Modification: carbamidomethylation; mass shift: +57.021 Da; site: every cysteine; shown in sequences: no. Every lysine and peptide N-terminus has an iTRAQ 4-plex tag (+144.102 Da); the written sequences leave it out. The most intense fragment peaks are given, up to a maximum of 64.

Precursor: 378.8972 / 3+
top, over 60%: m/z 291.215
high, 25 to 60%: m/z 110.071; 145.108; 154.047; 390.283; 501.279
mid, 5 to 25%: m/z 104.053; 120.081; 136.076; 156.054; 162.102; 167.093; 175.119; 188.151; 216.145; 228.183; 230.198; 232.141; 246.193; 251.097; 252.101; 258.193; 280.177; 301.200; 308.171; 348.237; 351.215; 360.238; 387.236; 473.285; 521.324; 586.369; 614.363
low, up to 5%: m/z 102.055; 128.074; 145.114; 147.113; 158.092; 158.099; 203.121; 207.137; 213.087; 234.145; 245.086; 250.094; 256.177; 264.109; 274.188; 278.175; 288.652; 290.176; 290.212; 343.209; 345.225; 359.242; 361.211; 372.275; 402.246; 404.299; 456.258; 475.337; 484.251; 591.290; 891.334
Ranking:
* LENIMVK - 99%
Mods: only the fixed ones
Explained intensity: 48%
Cleavages seen: 6 of 6
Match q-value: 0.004
Taxon: Mus musculus
Neutral mass: 1133.670 Da
Fragment ions: 102.055: imm. E; 104.053: imm. M; 145.108: whole tag; 230.198: a1; 258.193: b1; 274.188: y1-NH3; 291.215: y1; 359.242: a2; 372.275: y2-H2O; 387.236: b2; 390.283: y2; 473.285: a3; 484.251: b3-NH3; 501.279: b3; 521.324: y3; 586.369: a4; 614.363: b4

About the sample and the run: Origin (species): Mus musculus. Conditions of this sample: material: sperm; itraq mix: Cmtm4 knockout and wild type. The digestion used trypsin. MS/MS acquired on Q Exactive.